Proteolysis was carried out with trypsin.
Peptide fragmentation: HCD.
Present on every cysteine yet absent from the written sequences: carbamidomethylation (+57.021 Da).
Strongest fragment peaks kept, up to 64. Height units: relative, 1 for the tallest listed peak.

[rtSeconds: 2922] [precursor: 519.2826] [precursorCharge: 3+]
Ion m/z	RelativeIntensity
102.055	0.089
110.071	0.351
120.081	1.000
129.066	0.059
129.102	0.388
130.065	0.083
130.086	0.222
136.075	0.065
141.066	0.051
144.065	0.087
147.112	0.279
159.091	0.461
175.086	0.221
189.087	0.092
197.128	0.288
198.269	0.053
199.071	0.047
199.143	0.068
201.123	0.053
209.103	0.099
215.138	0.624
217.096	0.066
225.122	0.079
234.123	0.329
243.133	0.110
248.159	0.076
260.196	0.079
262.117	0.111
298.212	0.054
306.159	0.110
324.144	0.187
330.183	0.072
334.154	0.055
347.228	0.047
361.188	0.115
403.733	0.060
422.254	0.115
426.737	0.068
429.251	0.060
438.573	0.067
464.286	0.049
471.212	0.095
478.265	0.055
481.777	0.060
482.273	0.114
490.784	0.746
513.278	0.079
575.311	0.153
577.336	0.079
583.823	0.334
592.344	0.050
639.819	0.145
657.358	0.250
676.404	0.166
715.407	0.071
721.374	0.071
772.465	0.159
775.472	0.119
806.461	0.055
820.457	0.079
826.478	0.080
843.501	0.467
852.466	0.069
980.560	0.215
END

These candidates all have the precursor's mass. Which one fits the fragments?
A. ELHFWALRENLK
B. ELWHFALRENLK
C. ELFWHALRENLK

Choose C, ELFWHALRENLK. Matches among the b and y ions: 7 for A, 7 for B and 10 for C.

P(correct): 99%
Peak identities:
* 147.112 = y1 +K
* 260.196 = y2 +L
* 772.465 = y6
* 843.501 = y7 +A
* 422.254 = y7^2
* 980.560 = y8 +H
* 490.784 = y8^2
* 583.823 = y9^2 +W
* 657.358 = y10^2 +F
* 438.573 = y10^3
* 243.133 = b2 +EL
* 129.102 = y1-H2O
* 130.086 = y1-NH3
* 826.478 = y7-NH3
* 481.777 = y8-H2O^2
* 482.273 = y8-NH3^2
* 575.311 = y9-NH3^2
* 225.122 = b2-H2O
* 639.819 = b10-H2O^2
* 102.055 = a1
* 215.138 = a2
* 513.278 = prec-H2O^3
* 209.103 = internal HA
* 306.159 = internal FW-CO
* 324.144 = internal WH
* 334.154 = internal FW
* 471.212 = internal FWH
* 110.071 = immonium H
* 120.081 = immonium F
* 159.091 = immonium W